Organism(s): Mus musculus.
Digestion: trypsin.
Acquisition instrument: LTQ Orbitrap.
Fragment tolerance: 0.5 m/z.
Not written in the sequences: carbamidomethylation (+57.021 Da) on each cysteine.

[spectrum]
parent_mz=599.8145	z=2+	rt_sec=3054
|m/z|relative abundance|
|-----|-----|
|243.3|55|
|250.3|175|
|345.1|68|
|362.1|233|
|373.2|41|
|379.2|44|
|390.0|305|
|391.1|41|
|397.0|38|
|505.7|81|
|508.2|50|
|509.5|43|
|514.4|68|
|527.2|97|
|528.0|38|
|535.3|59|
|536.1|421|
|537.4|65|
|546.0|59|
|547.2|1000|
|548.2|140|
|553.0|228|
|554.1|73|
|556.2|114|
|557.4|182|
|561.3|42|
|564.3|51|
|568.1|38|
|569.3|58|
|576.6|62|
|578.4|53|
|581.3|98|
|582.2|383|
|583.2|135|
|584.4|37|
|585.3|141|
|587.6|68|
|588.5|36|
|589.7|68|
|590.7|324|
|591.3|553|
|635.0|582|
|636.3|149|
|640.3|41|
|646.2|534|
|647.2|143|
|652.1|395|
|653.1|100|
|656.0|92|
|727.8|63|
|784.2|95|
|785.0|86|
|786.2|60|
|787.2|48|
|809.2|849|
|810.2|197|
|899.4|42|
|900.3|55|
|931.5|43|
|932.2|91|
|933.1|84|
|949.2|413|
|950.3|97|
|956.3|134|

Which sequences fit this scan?
AGNFYVPAEPK[+6.0201]
Match probability: 99%

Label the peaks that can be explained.
y3-NH3 or a4 (362.1); b4 (390.0); b4 iso1 (391.1); y9 2+ or b5-NH3 (536.1); y5 (547.2); y5 iso1 (548.2); b5 (553.0); b5 iso1 (554.1); parent-H2O 2+ (590.7); y6 (646.2); y6 iso1 (647.2); b6 (652.1); b6 iso1 (653.1); y7 (809.2); y7 iso1 (810.2); b9-NH3 (932.2); b9 (949.2); b9 iso1 (950.3); y8 (956.3)

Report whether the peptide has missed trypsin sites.
No missed sites.

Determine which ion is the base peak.
The peak at m/z 547.2 is assigned to y5, which represents the last 5 residues (PAEPK), charge 1+.

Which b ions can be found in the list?
b4, b5, b6 and b9.